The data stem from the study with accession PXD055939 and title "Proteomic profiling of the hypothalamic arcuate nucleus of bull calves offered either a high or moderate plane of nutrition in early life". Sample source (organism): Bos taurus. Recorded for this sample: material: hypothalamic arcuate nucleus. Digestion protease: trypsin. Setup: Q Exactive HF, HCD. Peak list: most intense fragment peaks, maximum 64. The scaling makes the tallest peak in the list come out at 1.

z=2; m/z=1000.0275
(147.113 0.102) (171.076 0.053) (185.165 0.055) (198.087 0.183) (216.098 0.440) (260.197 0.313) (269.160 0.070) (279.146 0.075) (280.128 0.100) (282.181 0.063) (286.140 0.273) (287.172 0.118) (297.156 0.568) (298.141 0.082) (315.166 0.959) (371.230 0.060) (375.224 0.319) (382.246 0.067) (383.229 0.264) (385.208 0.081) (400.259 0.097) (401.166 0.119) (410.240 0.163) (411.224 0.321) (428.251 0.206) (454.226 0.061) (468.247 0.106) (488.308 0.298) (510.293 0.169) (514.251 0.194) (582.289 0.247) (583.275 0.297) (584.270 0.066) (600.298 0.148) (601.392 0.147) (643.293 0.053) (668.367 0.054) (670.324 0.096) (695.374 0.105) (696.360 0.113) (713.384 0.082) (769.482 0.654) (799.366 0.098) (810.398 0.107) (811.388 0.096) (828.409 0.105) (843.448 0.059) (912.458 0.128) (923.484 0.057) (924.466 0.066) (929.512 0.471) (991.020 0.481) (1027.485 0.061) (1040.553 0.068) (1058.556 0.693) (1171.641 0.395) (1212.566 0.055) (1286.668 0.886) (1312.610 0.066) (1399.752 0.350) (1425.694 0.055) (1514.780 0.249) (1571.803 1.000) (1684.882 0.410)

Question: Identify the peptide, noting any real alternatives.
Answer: QSVIGDIDIEC(cam)PALLDLK (0.99)

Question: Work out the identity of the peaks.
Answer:
1571.80: y14
315.17: b3
1286.67: y11
1058.56: y9
769.48: y7
297.16: b3-H2O
991.02: precursor-H2O^2
929.51: y8
216.10: b2
1684.88: y15
1171.64: y10
1399.75: y12
411.22: b4-NH3
375.22: y3
260.20: y2
488.31: y4
583.28: b6-NH3
286.14: int(IGD)
1514.78: y13
582.29: b6-H2O
428.25: b4
198.09: b2-H2O
510.29: int(PALLD)
410.24: b4-H2O
600.30: b6
601.39: y5
401.17: int(GDID)
287.17: a3
696.36: b7-NH3
810.40: b8-H2O
468.25: b5-NH3
828.41: b8
695.37: b7-H2O
147.11: y1
400.26: a4
811.39: b8-NH3
298.14: b3-NH3
713.38: b7
385.21: int(VIGD)
1040.55: y9-H2O
924.47: b9-NH3
282.18: int(PAL)
923.48: b9-H2O
1212.57: b11-H2O